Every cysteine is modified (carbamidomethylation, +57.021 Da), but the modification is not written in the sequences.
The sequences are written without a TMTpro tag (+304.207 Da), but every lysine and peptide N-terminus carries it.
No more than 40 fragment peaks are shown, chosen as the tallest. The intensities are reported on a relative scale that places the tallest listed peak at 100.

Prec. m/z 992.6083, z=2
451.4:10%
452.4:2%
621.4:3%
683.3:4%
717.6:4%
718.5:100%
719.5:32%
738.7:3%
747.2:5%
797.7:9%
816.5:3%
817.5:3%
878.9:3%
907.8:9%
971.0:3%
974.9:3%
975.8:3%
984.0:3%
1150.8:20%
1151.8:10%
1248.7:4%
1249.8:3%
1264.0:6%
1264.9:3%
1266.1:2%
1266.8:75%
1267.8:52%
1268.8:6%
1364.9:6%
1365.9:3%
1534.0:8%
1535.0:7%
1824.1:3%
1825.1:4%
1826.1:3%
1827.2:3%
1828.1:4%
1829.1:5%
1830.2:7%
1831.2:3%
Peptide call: WEDKVPGLK
Assignment confidence: confident
PTMs: only the fixed ones
Error: +2.3 ppm
Bond coverage: 4 of 8
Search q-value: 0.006
Organism: Homo sapiens
Stretches of unproven order: W1-E2, D3-V5, G7-L8
What each peak is:
| m/z | ion |
|---|---|
| 451.4 | y(1) |
| 452.4 | y(1) M+1 |
| 621.4 | y(3) |
| 683.3 | y(7)²⁺ |
| 718.5 | y(4) |
| 719.5 | y(4) M+1 |
| 738.7 | y(8)-H2O²⁺ |
| 1150.8 | b(4)-NH3 |
| 1151.8 | b(4)-NH3 M+1 |
| 1248.7 | b(5)-H2O |
| 1266.8 | b(5) |
| 1267.8 | b(5) M+1 |
| 1364.9 | y(7) |
| 1365.9 | y(7) M+1 |
| 1534.0 | b(8) |
| 1535.0 | b(8) M+1 |

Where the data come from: The sample derives from Homo sapiens. Sample conditions: material: retina (macular punch inferior to fovea); mixed in multiplex: post-mortem interval 12 h and 18 h, 7 donors; fraction: high pH fraction 40% acetonitrile. The protein sample was treated with trypsin for digestion. Run on Orbitrap Eclipse, fragmented with CID. Low-resolution MS/MS; allow 0.5 m/z on fragment masses.